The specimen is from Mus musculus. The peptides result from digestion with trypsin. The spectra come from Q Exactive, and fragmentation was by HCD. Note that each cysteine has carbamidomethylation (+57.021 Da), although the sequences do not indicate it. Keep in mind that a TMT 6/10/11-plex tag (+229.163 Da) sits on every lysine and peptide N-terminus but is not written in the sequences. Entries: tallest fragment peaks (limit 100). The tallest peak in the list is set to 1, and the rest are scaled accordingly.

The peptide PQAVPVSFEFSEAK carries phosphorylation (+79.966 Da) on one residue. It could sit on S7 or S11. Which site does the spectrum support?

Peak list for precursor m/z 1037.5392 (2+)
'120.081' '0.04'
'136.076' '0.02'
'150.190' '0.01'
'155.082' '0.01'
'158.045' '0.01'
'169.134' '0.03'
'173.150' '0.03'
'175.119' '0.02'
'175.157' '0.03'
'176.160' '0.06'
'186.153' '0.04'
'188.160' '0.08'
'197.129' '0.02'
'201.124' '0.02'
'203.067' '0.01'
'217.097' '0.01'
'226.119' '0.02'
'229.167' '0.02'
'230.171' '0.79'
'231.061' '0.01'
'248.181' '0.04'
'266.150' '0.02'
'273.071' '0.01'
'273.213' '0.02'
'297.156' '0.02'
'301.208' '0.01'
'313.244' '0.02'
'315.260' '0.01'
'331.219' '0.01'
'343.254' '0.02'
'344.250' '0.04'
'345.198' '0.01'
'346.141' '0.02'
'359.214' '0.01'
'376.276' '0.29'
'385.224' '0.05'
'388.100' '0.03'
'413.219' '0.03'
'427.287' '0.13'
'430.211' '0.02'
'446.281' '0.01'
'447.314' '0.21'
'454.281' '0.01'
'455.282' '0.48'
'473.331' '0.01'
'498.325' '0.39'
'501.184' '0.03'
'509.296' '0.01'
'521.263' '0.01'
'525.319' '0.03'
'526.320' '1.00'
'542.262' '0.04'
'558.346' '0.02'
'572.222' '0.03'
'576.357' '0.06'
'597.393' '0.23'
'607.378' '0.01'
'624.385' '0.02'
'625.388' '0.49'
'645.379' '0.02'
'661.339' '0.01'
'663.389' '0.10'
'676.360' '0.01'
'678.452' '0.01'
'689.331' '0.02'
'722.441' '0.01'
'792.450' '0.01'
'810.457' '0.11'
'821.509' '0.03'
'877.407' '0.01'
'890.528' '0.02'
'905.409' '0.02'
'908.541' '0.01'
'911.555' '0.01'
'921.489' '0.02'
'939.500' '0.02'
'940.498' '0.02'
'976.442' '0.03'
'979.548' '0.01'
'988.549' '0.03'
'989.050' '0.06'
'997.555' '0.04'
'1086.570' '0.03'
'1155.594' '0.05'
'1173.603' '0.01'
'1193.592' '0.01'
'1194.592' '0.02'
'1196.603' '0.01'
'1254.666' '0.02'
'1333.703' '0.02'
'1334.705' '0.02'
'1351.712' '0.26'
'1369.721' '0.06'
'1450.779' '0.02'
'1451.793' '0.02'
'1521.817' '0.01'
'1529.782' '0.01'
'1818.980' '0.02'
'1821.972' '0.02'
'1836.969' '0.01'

So it is S7: PQAVPVS[Phospho]FEFSEAK. y4 at 663.389, y5 at 810.457 and y7 at 1086.570: consistent with S7, not with S11.

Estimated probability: 99%
Annotated peaks:
120.081 immonium F
169.134 internal-VP-CO
197.129 internal-VP
230.171 cleaved tag
376.276 y1
427.287 a2
447.314 y2
455.282 b2
498.325 a3
509.296 b3-NH3
526.320 b3
558.346 y3-H2O
576.357 y3
597.393 a4
607.378 b4-H2O
625.388 b4
645.379 y4-H2O
663.389 y4
676.360 y10-H3PO4^2
722.441 b5
792.450 y5-H2O
810.457 y5
821.509 b6
890.528 b7-H3PO4
921.489 y6-H2O
939.500 y6
940.498 y6 isotope
988.549 parent-H3PO4^2
989.050 parent-H3PO4^2 isotope
1086.570 y7
1155.594 y8-H3PO4
1254.666 y9-H3PO4
1351.712 y10-H3PO4
1450.779 y11-H3PO4
1451.793 y11-H3PO4 isotope
1521.817 y12-H3PO4
1529.782 b12-H3PO4